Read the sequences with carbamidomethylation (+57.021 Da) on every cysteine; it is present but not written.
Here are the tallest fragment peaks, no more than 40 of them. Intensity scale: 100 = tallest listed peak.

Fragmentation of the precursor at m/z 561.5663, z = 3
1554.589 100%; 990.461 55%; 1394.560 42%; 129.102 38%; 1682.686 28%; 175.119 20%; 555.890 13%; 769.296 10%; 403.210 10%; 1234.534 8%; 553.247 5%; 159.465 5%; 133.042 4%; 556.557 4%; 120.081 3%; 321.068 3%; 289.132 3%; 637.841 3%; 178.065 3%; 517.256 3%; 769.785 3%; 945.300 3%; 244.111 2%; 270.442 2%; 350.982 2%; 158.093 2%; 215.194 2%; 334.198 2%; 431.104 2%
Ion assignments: {"y1 +R": 175.12, "y3 +PM": 403.21, "y4 +N": 517.26, "y8": 990.46, "y9++ +D": 553.25, "y10 +E": 1234.53, "y11 +C": 1394.56, "y12 +C": 1554.59, "b2 +KC": 289.13, "y1-NH3": 158.09, "prec-NH3+++": 555.89, "prec": 1682.69, "internal CC": 321.07, "imm. C(cam)": 133.04}
Best hit: KCCEDGMRENPMR (0.99)
Formula: C63H107N23O23S4
Calculated mass: 1681.6793 Da
Matched intensity: 78%
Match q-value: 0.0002
Source protein: Complement C3 (C3, P01024)
Species: Homo sapiens
Measured neutral mass: 1681.677 Da
Residues whose order the peaks leave open: G6-E9, P11-M12

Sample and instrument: Sample organism: Homo sapiens. Experimental condition: material: cerebrospinal fluid. Enzyme used for proteolysis: trypsin. The peptides were measured on Q Exactive. Where isotope peaks gave a fragment's charge, it was converted to its singly charged m/z.